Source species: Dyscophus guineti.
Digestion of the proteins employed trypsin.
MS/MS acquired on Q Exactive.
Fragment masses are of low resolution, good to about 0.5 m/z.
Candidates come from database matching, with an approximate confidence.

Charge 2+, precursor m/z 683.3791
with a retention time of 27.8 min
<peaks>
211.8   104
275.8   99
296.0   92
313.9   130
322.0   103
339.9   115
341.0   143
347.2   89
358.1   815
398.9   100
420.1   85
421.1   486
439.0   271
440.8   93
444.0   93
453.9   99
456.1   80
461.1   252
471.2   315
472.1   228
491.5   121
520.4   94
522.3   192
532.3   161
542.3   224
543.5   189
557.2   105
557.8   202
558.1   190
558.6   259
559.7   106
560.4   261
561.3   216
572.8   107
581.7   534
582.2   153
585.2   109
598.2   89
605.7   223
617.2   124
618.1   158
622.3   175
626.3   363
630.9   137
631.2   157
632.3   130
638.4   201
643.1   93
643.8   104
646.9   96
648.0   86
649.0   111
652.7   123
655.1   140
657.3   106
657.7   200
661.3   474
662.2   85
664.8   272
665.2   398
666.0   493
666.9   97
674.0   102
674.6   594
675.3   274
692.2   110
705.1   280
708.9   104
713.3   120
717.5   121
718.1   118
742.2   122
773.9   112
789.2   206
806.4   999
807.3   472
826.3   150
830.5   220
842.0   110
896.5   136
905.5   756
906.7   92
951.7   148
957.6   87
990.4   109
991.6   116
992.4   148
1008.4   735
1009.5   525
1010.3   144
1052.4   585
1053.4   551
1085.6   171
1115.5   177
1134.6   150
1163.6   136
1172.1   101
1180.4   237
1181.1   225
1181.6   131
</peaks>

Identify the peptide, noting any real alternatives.
GKQFVTSFLPNK (99%)

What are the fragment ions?
b3-H2O = 296.0, b3 = 313.9, y3 = 358.1, b4 = 461.1, y4 = 471.2, a5 = 532.3, b5-H2O = 542.3, b5 = 560.4, y5 = 618.1, b6 = 661.3, b6 iso1 = 662.2, p-H2O²⁺ = 674.6, y6 = 705.1, y7 = 806.4, y7 iso1 = 807.3, y8 = 905.5, b9-H2O = 990.4, b9 = 1008.4, b9 iso1 = 1009.5, y9 = 1052.4, y10 = 1180.4